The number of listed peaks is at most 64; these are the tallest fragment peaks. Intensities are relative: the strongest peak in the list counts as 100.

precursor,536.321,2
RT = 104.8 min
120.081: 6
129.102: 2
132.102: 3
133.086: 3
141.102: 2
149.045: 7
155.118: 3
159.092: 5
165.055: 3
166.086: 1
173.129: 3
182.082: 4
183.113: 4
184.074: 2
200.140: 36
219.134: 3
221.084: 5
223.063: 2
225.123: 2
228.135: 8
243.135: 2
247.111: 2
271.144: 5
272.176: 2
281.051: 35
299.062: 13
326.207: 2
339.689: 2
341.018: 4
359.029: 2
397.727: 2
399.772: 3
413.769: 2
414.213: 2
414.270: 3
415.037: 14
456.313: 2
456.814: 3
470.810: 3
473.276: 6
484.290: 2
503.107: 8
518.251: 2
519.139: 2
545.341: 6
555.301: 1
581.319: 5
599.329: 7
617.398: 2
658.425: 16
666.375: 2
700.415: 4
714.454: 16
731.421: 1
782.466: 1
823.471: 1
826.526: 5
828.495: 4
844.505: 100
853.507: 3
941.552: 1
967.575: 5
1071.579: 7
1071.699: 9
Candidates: {"NIWIRVASL": "very high"}
PTMs: none; Formula: C50H82N14O12; Theoretical neutral mass: 1070.6237 Da; Bond coverage: 6 of 8; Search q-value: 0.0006
Assignments: y7 at 844.505, a2 at 200.140, y6 at 658.425, b2 at 228.135, y5 at 545.341, W immonium at 159.092, y2 at 219.134, y1 at 132.102, b7 at 853.507, b3 at 414.213, b5-NH3 at 666.375, b6 at 782.466

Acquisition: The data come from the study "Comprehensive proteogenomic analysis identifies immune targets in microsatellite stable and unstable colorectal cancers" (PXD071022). The sample under study is from Homo sapiens. Sample details: material: primary tumor tissue (colon); clinical group: colorectal adenocarcinoma; extract: HLA class I peptides (W6/32 immunoprecipitation). A protease was not used on the sample before the peptides were measured. Instrument | Orbitrap Ascend.